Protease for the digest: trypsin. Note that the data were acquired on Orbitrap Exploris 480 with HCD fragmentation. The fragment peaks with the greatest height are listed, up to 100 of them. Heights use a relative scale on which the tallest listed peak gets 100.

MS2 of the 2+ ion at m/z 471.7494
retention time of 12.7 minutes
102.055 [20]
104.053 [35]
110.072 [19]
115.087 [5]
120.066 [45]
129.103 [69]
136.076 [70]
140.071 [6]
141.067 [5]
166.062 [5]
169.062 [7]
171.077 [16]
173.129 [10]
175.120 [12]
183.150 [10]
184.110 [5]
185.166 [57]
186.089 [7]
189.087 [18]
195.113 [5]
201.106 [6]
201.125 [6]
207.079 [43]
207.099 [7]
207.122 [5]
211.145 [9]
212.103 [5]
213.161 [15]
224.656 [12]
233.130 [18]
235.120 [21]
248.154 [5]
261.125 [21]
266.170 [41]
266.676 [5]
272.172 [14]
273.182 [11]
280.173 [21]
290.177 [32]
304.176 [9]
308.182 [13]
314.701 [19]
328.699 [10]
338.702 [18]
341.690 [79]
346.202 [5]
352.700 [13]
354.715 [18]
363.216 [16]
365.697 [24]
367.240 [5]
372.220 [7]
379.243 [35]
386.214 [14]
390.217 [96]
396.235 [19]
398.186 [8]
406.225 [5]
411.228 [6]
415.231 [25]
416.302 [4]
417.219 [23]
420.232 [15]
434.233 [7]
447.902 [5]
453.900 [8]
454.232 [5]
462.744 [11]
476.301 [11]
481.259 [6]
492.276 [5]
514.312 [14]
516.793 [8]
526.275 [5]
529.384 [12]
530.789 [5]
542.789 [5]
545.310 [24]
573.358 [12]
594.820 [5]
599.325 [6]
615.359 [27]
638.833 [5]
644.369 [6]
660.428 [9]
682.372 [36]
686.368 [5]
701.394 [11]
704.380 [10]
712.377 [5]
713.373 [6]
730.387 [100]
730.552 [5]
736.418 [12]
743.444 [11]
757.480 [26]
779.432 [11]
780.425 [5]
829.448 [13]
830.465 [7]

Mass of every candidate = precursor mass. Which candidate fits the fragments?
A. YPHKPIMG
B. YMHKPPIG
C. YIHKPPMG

Pick A, YPHKPIMG. Looking at matched b and y ions, we get 12 for A, 3 for B and 5 for C.

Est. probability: 0.98
Interpreted peaks:
ion	m/z
Imm-M	104.05
Imm-H	110.07
Imm-Y	136.08
y2	207.08
a2	233.13
b2	261.13
y6 2+	341.69
internal PHK	363.22
y7 2+	390.22
b3	398.19
y4	417.22
b7 2+	434.23
precursor-H2O 2+	462.74
internal HKPI	476.30
b4	526.28
y5	545.31
y6	682.37
b6	736.42
y7	779.43